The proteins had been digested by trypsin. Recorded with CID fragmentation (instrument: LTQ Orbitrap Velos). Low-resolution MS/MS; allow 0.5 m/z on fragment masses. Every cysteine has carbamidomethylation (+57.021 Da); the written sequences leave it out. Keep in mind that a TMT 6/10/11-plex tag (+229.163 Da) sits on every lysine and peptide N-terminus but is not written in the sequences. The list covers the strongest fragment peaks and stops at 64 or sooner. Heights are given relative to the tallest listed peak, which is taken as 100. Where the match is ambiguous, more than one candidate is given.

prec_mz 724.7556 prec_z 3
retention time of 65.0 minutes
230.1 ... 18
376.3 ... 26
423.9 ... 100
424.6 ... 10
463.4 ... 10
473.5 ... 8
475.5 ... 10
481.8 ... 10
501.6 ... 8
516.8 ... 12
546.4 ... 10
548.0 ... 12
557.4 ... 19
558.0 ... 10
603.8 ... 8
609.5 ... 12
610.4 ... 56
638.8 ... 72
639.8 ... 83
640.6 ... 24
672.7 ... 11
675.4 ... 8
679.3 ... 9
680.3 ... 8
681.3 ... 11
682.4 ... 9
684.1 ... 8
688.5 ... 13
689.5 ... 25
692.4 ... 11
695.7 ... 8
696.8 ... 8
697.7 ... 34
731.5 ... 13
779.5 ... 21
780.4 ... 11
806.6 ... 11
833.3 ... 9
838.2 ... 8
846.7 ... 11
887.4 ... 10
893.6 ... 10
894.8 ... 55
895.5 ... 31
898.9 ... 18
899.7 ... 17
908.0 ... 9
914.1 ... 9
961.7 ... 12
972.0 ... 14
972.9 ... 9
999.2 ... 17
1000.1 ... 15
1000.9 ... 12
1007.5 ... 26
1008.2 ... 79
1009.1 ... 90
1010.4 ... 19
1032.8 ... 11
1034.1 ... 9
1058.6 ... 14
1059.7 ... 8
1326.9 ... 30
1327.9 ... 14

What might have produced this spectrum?
- GLTYDDFVADLKK (99%)

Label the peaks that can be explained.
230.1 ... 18 [?]
376.3 ... 26 [y1]
423.9 ... 100 [y3^2]
424.6 ... 10 [?]
463.4 ... 10 [?]
473.5 ... 8 [a3]
475.5 ... 10 [?]
481.8 ... 10 [y4^2]
501.6 ... 8 [b3]
516.8 ... 12 [?]
546.4 ... 10 [?]
548.0 ... 12 [?]
557.4 ... 19 [?]
558.0 ... 10 [?]
603.8 ... 8 [?]
609.5 ... 12 [?]
610.4 ... 56 [?]
638.8 ... 72 [?]
639.8 ... 83 [y7^2]
640.6 ... 24 [?]
672.7 ... 11 [?]
675.4 ... 8 [?]
679.3 ... 9 [?]
680.3 ... 8 [?]
681.3 ... 11 [?]
682.4 ... 9 [?]
684.1 ... 8 [?]
688.5 ... 13 [?]
689.5 ... 25 [?]
692.4 ... 11 [?]
695.7 ... 8 [?]
696.8 ... 8 [?]
697.7 ... 34 [y8^2]
731.5 ... 13 [?]
779.5 ... 21 [b5]
780.4 ... 11 [b5 iso1]
806.6 ... 11 [?]
833.3 ... 9 [?]
838.2 ... 8 [?]
846.7 ... 11 [y3]
887.4 ... 10 [y11^2]
893.6 ... 10 [?]
894.8 ... 55 [b6]
895.5 ... 31 [?]
898.9 ... 18 [?]
899.7 ... 17 [?]
908.0 ... 9 [?]
914.1 ... 9 [?]
961.7 ... 12 [y4]
972.0 ... 14 [?]
972.9 ... 9 [?]
999.2 ... 17 [?]
1000.1 ... 15 [?]
1000.9 ... 12 [?]
1007.5 ... 26 [?]
1008.2 ... 79 [?]
1009.1 ... 90 [?]
1010.4 ... 19 [?]
1032.8 ... 11 [y5]
1034.1 ... 9 [?]
1058.6 ... 14 [?]
1059.7 ... 8 [?]
1326.9 ... 30 [b10]
1327.9 ... 14 [b10 iso1]